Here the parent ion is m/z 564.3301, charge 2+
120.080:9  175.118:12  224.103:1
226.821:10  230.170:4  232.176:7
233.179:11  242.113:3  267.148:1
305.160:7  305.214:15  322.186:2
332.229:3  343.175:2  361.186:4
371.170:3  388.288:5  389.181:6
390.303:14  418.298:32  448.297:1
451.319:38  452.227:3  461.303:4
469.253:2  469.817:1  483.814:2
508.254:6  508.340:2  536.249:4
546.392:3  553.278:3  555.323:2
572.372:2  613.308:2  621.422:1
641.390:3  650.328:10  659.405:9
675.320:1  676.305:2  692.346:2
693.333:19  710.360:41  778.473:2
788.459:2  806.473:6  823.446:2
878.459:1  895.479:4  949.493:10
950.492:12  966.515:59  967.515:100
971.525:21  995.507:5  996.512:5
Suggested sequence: [TMTpro]-IPGSFFR, probability 0.99
Modifications: a TMTpro tag on the N-terminus | Elemental formula: C48[13C]7H83N11[15N]2O12 | Calculated monoisotopic mass: 1126.6460 Da | Share of listed intensity explained: 37% | Backbone bonds with an ion: 6 of 6 | Neutral mass: 1126.646 Da | Stretches of unproven order: none
Matched peaks: imm(F) = 120.080, y1 = 175.118, int(PGS-H2O) = 224.103, int(PGS) = 242.113, y2-NH3 = 305.160, tag ion = 305.214, y2 = 322.186, int(PGSF) = 389.181, a1 = 390.303, b1 = 418.298, y3-NH3 = 452.227, y3 = 469.253, int(PGSFF) = 536.249, precursor-H2O²⁺ = 555.323, b3 = 572.372, y5 = 613.308, b4-H2O = 641.390, b4 = 659.405, y6-H2O = 692.346, y6-NH3 = 693.333, y6 = 710.360, a5 = 778.473, b5-H2O = 788.459, b5 = 806.473

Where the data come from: The digestion used trypsin. The instrument was Orbitrap Fusion Lumos.